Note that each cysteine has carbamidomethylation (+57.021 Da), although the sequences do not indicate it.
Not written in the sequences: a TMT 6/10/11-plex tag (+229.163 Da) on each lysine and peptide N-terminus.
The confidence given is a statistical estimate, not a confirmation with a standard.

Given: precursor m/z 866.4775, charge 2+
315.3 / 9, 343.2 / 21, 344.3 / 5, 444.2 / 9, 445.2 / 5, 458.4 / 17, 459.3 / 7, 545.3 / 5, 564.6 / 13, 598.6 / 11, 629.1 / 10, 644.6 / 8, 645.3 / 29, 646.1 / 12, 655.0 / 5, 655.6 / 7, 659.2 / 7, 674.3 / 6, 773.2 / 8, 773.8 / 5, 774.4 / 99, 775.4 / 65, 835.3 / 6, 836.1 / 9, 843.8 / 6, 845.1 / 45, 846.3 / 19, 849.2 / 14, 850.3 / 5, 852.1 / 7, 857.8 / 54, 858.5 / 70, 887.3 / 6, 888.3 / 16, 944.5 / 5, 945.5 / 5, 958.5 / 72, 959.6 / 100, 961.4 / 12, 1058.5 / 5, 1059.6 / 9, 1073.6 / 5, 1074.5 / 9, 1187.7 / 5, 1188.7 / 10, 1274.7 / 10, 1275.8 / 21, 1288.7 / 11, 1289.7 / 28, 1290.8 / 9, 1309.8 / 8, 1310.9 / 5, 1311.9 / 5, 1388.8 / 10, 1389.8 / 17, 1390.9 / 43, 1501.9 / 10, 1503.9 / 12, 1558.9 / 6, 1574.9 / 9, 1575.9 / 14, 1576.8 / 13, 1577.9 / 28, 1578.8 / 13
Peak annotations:
315.3	a1
343.2	b1
444.2	b2
458.4	y4
545.3	b3
645.3	y12^2
674.3	y6
774.4	b5
775.4	b5 iso1
857.8	precursor-18^2
944.5	b7
958.5	y9
1058.5	b8
1073.6	y10
1187.7	y11
1274.7	b10
1288.7	y12
1389.8	y13
Peptide candidates:
  LTTNDLGNSELIGR 0.99
Chemical formula: C70[13C]4H127N20[15N]O26
Calculated monoisotopic mass: 1730.9366 Da
Share of listed intensity explained: 39%
Protein: Pyrophosphate--fructose 6-phosphate 1-phosphotransferase (PAPYR_9092, A0ABQ8UDD2)
Taxon: Paratrimastix pyriformis
Precursor neutral mass: 1730.940 Da
Order not shown by the fragments: L6-G7, S9-E10, L11-R14

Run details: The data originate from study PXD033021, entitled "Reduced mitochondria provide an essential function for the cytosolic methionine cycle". The biological material was derived from Paratrimastix pyriformis. Recorded for this sample: material: cells; tmt channels: differential centrifugation subcellular fractions (LOPIT). Proteins were proteolysed with trypsin. Fragmentation by CID; spectra measured on Orbitrap Fusion. Fragment masses are of low resolution, good to about 0.5 m/z.